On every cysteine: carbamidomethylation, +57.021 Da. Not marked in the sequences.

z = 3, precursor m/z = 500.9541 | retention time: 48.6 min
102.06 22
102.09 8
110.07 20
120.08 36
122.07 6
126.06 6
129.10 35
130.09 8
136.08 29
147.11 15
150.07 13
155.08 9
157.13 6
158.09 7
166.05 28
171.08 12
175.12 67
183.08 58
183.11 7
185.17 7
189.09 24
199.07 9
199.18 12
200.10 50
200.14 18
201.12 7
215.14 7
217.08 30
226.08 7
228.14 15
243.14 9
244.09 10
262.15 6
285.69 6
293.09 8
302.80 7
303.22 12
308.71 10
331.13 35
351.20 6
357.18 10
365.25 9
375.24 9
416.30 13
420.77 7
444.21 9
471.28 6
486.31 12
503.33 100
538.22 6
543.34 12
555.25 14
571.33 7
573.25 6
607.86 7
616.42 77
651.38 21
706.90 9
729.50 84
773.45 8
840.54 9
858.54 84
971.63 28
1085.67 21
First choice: AQSENLELLSLKR (prob. 0.99)
Chemical formula: C64H113N19O22 | Calculated mass: 1499.8308 Da | Precursor error: +6.5 ppm | Observed mass: 1499.840 Da | Stretches of unproven order: A1-Q2
Peak labels: {"y1": 175.12, "y2": 303.22, "y3": 416.30, "y4": 503.33, "y5": 616.42, "y5^2": 308.71, "y6": 729.50, "y6^2": 365.25, "y7": 858.54, "y8": 971.63, "y8^2": 486.31, "y9": 1085.67, "y9^2": 543.34, "y10^2": 607.86, "y11^2": 651.38, "b2": 200.10, "y1-17": 158.09, "y3-17^2": 200.14, "y7-18": 840.54, "y7-18^2": 420.77, "y12-17^2": 706.90, "b2-17": 183.08, "internal LS-18": 183.11, "internal SE-28": 189.09, "internal SE-18": 199.07, "internal LS": 201.12, "internal LE-28": 215.14, "internal SE": 217.08, "internal EN-18": 226.08, "internal NL": 228.14, "internal LE": 243.14, "internal EN": 244.09, "internal SEN": 331.13, "internal ENL": 357.18, "immonium E": 102.06}

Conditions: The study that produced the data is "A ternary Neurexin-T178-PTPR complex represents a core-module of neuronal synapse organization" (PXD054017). Organisms in this study: Mus musculus and Rattus norvegicus. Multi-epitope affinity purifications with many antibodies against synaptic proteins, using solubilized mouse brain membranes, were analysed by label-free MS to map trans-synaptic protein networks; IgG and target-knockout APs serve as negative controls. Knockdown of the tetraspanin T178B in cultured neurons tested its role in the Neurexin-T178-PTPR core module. Digestion was done with trypsin. Note that fragmentation was by HCD.